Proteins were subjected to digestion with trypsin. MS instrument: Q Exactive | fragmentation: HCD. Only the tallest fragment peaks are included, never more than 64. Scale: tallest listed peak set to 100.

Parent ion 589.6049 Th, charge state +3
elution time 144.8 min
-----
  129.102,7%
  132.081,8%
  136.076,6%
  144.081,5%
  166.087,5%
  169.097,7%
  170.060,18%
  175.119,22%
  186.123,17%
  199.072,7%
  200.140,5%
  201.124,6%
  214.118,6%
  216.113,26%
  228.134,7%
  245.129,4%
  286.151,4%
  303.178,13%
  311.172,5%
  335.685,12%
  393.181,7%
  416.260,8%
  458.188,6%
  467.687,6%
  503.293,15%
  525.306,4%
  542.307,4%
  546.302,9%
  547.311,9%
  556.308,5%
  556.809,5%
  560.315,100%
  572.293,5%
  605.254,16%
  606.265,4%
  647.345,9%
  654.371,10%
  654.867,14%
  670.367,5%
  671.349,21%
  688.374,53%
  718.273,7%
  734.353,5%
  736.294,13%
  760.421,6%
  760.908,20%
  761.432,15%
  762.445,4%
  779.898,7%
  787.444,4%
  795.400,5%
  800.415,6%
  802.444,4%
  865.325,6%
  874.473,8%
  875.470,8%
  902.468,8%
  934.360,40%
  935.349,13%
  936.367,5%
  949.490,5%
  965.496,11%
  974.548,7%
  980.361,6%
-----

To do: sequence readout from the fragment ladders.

At charge 3+, a precursor m/z of 589.6049 gives a neutral mass of 1765.793 Da.

Reading the y ions from the C-terminus, with water plus a proton (19.018) as the start:
y1 175.119: +156.101 = R
y2 303.178: +128.059 = Q
y3 416.260: +113.082 = L/I
y4 503.293: +87.033 = S
y5 560.315: +57.022 = G
y6 688.374: +128.059 = Q
y7 787.444: +99.070 = V
y8 902.468: +115.024 = tentatively D
Step from the last y ion to MH+: 864.33 = a stretch that the mass alone does not identify

From the N-terminus, the b series, with one proton (1.007) as its origin:
b2 245.129: +244.122 = a gap that could be F + P, or L/I + M
b ion 605.254: +360.125 = a stretch that the mass alone does not identify
b ion 736.294: +131.040 = M
b ion 865.325: +129.031 = E
b ion 980.361: +115.036 = tentatively D

These steps get as far as <gap 244.122><gap 360.125>ME<gap 115.036>VQGSLQR, leaving the gaps open. I and L are not distinguished.

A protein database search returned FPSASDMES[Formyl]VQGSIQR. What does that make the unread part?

FP weighs 244.121, for the gap of 244.122.
SASD weighs 360.128, for the gap of 360.125.
S[Formyl] weighs 115.027, for the gap of 115.036.
Peptide mass: 1765.794 Da (calculated).

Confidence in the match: probable
Peaks accounted for: 175.119 y1, 303.178 y2, 416.260 y3, 503.293 y4, 560.315 y5, 688.374 y6, 787.444 y7, 902.468 y8, 245.129 b2, 605.254 b6, 736.294 b7, 865.325 b8, 980.361 b9, 286.151 y2-NH3, 542.307 y5-H2O, 670.367 y6-H2O, 671.349 y6-NH3, 335.685 y6-H2O(2+), 718.273 b7-H2O, 200.140 internal VQ-CO, 201.124 internal SI, 228.134 internal VQ, 458.188 internal PSASD